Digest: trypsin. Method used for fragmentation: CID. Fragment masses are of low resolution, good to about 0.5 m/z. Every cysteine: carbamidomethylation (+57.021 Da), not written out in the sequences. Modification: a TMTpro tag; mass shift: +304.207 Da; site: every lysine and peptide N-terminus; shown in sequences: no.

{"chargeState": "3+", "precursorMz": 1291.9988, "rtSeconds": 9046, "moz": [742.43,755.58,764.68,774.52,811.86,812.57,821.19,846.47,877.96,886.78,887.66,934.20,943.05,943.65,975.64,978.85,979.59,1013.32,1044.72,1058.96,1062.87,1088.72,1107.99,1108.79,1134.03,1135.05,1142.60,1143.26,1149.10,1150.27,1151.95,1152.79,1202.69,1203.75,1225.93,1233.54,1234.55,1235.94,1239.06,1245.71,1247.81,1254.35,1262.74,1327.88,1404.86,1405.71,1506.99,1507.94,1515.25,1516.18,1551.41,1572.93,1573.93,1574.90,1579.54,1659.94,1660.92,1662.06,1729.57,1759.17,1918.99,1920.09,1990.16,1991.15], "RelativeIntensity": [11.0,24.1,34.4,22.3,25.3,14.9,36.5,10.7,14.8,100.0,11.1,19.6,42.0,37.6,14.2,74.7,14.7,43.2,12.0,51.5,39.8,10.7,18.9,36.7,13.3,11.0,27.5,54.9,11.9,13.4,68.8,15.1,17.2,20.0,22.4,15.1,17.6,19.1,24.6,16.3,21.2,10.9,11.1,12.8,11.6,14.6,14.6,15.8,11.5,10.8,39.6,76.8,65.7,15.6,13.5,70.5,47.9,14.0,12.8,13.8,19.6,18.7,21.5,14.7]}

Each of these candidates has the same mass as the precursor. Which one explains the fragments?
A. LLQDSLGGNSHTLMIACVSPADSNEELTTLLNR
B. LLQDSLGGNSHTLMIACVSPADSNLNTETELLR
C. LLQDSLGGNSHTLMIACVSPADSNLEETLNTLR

Best fit: C
How many b and y ions does each candidate match? 20 for A, 20 for B and 23 for C.

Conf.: near certain, 99%
Peak assignments:
* 764.68 = b12^2+
* 774.52 = b4
* 821.19 = b13^2+
* 846.47 = y7
* 886.78 = b14^2+
* 943.05 = b15^2+
* 975.64 = y8
* 978.85 = b16^2+
* 1058.96 = b17^2+
* 1088.72 = y9 or b8
* 1151.95 = b19^2+
* 1202.69 = y10 or b9
* 1235.94 = b21^2+
* 1327.88 = b23-H2O^2+ or y24-H2O^2+
* 1404.86 = y12
* 1515.25 = b26^2+
* 1572.93 = y14
* 1573.93 = y14 M+1
* 1579.54 = b27^2+
* 1659.94 = y15
* 1660.92 = y15 M+1
* 1759.17 = y16
* 1918.99 = y17
* 1920.09 = y17 M+1
* 1990.16 = y18
* 1991.15 = y18 M+1